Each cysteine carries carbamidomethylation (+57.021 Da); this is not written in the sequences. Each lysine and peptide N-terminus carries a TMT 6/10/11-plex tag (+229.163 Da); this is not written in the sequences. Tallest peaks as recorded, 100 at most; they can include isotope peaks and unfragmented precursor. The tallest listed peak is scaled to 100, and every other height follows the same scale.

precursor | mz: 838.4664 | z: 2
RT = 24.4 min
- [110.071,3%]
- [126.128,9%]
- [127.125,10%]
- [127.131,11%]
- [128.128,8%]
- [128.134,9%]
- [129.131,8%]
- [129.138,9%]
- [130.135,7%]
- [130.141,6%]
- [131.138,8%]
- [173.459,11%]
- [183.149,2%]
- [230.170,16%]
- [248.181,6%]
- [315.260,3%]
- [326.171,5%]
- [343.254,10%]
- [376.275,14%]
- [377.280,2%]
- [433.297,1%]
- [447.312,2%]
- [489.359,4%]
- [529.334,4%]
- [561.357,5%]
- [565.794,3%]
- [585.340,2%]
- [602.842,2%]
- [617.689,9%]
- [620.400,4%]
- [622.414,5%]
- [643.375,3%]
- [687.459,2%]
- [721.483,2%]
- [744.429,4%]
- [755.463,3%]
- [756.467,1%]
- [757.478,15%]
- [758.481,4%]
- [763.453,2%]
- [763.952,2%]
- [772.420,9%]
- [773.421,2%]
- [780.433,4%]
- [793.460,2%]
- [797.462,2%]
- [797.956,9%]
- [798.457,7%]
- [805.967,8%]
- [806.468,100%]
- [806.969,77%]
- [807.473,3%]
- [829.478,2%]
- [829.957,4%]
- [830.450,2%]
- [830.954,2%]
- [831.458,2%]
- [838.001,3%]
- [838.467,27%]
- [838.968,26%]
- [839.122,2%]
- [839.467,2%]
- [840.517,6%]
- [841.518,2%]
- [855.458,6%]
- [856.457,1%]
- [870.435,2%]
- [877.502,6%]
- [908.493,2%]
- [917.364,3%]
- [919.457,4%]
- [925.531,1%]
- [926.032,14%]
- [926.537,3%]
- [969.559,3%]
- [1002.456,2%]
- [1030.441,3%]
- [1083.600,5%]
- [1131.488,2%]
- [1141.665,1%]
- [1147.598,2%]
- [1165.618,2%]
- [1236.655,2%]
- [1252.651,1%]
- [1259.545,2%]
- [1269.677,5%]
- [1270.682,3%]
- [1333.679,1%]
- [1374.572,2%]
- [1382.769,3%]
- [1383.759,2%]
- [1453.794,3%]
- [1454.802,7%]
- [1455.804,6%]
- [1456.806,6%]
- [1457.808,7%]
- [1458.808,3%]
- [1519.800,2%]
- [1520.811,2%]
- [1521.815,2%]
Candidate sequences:
1) LWNEM[Oxidation]PVNAK (confidence 0.99)
Chemical formula: C70[13C]8H124N16[15N]2O20S
Calculated mass: 1674.9169 Da
Intensity explained: 70%
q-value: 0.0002
From protein: EF-hand calcium-binding domain-containing protein 6 (EFCAB6, Q5THR3)
Position in protein: 1220-1229
Precursor neutral mass: 1674.918 Da
Peaks accounted for: reporter 126.128, reporter 127.125, reporter 127.131, reporter 128.128, reporter 128.134, reporter 129.131, reporter 129.138, reporter 130.135, reporter 130.141, reporter 131.138, cleaved tag 230.170, a1 315.260, b1 343.254, y1 376.275, y1 isotope 377.280, y2 447.312, b2 529.334, y3 561.357, y8-NH3++ 565.794, b3 643.375, a4 744.429, y5 757.478, y5 isotope 758.481, b4 772.420, b4 isotope 773.421, parent-CH4SO++ 806.468, parent-CH4SO++ isotope 806.969, parent-CH4SO++ 2nd isotope 807.473, parent-NH3++ 829.957, parent++ 838.467, parent++ isotope 838.968, parent++ 2nd isotope 839.467, y6-CH4SO 840.517, y6-CH4SO isotope 841.518, b5-CH4SO 855.458, b5-CH4SO isotope 856.457, b5 919.457, y7-CH4SO 969.559, y8-CH4SO 1083.600, y8 1147.598, b8-CH4SO 1165.618, b9-CH4SO 1236.655, y9-CH4SO 1269.677, y9-CH4SO isotope 1270.682, y9 1333.679

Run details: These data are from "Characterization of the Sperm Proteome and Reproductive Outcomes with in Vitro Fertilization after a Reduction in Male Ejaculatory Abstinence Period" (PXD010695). The sample originates from Homo sapiens. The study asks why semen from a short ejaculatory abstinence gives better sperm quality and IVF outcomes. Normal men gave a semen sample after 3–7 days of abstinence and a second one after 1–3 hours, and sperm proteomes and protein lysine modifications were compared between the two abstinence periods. Recorded for this sample: material: sperm from semen; clinical group: normal. Cleaved with trypsin. The peptide ions were fragmented by HCD; the mass spectrometer was Orbitrap Fusion.